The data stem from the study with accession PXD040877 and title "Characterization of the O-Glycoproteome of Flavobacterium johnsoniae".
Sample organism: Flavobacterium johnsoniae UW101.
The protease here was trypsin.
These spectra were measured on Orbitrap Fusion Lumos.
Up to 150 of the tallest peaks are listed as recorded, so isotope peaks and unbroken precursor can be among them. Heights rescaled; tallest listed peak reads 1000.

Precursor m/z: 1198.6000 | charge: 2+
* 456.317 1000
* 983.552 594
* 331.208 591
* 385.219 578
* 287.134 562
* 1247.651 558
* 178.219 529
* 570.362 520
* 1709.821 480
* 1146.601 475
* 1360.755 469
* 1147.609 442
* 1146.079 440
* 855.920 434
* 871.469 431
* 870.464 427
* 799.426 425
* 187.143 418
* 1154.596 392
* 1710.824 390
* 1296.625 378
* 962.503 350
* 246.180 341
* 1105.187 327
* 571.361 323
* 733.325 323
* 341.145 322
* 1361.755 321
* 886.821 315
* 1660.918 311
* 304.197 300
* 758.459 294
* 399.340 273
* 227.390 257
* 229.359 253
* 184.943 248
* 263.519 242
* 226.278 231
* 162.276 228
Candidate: TGQYATGEEVLTYLANDNPIVK
ID confidence: fairly confident, 90%
Elemental formula: C106H166N26O37 | Calculated monoisotopic mass: 2395.1907 Da | Intensity explained: 44% | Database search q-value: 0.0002 | Source protein: DNA polymerase I (polA, A5FJH6) | Residues: 624-645 | Species: Flavobacterium johnsoniae | Residues the ladder does not order: T1-Q3, Y4-V10, N16-D17, P19-I20, V21-K22
Peak annotations:
y2 246.180
y4 456.317
y5 570.362
y7 799.426
y8 870.464
y9 983.552
y10 1146.601
y11 1247.651
y12 1360.755
b3 287.134
y5 M+1 571.361
y8 M+1 871.469
y10 M+1 1147.609
y12 M+1 1361.755